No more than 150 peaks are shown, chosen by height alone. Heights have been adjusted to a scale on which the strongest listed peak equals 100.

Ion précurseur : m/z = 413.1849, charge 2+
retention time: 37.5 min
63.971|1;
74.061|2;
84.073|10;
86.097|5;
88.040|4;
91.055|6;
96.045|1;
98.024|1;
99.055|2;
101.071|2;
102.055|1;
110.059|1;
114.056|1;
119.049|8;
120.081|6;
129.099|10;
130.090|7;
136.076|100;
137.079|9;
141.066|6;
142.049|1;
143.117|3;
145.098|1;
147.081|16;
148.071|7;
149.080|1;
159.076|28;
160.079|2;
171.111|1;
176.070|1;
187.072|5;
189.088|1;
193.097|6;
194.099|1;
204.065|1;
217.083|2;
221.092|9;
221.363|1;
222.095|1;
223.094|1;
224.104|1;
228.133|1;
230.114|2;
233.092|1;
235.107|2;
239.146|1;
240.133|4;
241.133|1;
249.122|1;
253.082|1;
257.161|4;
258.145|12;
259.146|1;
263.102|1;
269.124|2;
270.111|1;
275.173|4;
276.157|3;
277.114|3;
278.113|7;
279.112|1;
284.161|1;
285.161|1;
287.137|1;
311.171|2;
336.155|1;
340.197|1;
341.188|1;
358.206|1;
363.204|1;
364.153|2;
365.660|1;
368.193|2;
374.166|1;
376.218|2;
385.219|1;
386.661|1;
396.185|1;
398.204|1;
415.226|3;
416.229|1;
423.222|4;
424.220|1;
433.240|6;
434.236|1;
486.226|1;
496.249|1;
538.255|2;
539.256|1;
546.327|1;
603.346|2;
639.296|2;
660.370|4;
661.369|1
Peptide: DATDFEK - firm
Calculated monoisotopic mass: 824.3552 Da; Explained intensity: 20%; Bonds covered: 4 of 6; Organism: Streptococcus pneumoniae; Order taken from the database: D1-A2, E6-K7
Labelled peaks:
  74.061 T immonium
  88.040 a1
  102.055 E immonium
  120.081 F immonium
  159.076 a2
  160.079 a2 13C
  187.072 b2
  258.145 y2-18
  259.146 y2-18 13C
  270.111 b3-18
  276.157 y2
  423.222 y3
  538.255 y4
  539.256 y4 13C
  639.296 y5
Looks chimeric with: YGGLGTQK (2+), giving b2 221.092, y2 275.173, b3 278.113, y3 376.218, y4 433.240, y5 546.327, y6 603.346, y7 660.370

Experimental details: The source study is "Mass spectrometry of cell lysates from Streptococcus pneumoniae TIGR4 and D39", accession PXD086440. Organisms in this study: Streptococcus pneumoniae TIGR4 and Streptococcus pneumoniae D39. The digest was prepared with trypsin. Analysis was carried out on Q Exactive HF.